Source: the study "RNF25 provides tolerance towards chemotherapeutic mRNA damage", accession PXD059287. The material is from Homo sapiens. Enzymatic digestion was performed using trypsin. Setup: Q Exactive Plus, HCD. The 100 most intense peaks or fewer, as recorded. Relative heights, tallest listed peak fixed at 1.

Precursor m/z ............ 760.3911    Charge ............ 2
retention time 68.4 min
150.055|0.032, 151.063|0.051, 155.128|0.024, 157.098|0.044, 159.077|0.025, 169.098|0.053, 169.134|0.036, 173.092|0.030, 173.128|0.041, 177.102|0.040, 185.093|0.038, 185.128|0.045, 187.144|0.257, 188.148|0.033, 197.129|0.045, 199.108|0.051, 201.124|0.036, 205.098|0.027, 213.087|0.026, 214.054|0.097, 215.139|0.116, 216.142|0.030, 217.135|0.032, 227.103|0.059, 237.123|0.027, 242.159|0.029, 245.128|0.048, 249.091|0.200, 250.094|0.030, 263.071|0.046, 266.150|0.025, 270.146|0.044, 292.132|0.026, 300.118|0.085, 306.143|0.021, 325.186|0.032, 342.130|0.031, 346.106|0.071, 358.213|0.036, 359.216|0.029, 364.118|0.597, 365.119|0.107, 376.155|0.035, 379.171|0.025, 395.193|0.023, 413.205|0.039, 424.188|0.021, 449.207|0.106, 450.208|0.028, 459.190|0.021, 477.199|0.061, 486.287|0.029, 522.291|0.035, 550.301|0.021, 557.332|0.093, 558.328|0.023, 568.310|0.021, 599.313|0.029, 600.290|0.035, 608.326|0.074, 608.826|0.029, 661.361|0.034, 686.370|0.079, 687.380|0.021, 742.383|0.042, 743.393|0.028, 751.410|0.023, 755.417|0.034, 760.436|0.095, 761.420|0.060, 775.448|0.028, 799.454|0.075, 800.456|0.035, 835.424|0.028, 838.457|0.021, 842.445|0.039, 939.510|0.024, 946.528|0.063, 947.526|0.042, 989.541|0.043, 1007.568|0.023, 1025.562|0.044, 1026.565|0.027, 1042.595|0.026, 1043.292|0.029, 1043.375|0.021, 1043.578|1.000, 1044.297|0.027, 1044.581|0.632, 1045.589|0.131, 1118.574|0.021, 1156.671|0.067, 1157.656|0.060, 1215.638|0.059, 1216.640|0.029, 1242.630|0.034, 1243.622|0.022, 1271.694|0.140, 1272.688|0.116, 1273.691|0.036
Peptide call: TM[+15.9949]DLPFLEASTLR[+10.0083]
Estimated probability: 99%
Chemical formula: C60[13C]6H108N12[15N]4O22S | Precursor error: +3.2 ppm | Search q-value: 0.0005 | Protein: 1-phosphatidylinositol 4,5-bisphosphate phosphodiesterase gamma-1 (PLCG1, P19174) | Measured neutral mass: 1518.768 Da
Assigned peaks:
159.077 → internal AS
185.093 → b2-CH4SO
185.128 → y1
187.144 → internal TL-CO
188.148 → internal TL-CO isotope
197.129 → internal TL-H2O
215.139 → internal TL
216.142 → internal TL isotope
217.135 → internal PF-CO
245.128 → internal PF
249.091 → b2
250.094 → b2 isotope
263.071 → internal M[+15.9949]D
300.118 → b3-CH4SO
346.106 → b3-H2O
358.213 → internal LPF
364.118 → b3
365.119 → b3 isotope
376.155 → internal M[+15.9949]DL
413.205 → b4-CH4SO
449.207 → a4
450.208 → a4 isotope
459.190 → b4-H2O
477.199 → b4
486.287 → y4
522.291 → y9++
557.332 → y5
686.370 → y6
799.454 → y7
800.456 → y7 isotope
946.528 → y8
947.526 → y8 isotope
1025.562 → y9-H2O
1026.565 → y9-H2O isotope
1043.578 → y9
1044.581 → y9 isotope
1045.589 → y9 2nd isotope
1156.671 → y10
1271.694 → y11
1272.688 → y11 isotope
1273.691 → y11 2nd isotope